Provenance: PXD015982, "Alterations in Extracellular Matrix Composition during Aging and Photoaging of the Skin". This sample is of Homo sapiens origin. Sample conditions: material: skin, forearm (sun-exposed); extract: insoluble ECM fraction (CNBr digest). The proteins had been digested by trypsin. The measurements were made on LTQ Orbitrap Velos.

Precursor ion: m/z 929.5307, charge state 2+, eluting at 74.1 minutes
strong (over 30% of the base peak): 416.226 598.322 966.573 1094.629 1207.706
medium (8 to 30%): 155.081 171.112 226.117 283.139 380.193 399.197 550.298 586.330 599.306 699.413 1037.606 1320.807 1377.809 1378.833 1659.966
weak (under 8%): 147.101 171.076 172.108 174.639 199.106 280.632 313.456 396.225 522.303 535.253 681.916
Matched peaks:
  155.081 int PG
  171.112 a(2)
  199.106 b(2)
  226.117 int PQ
  283.139 int GPQ
  380.193 int PGPQ
  396.225 int PQGL
  399.197 y(4)-NH3
  416.226 y(4)
  550.298 int PGPQGL
  586.330 y(6)
  699.413 y(7)
  966.573 y(10)
  1037.606 y(11)
  1094.629 y(12)
  1207.706 y(13)
  1320.807 y(14)
  1377.809 y(15)
  1659.966 y(18)
Candidate: TPGPQGLLGAPGILGLPGSR, probability 99%
Formula: C83H140N24O24
Error: -0.2 ppm
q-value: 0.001
Stretches of unproven order: T1-P2, G3-Q5, P11-I13, G15-L16, P17-R20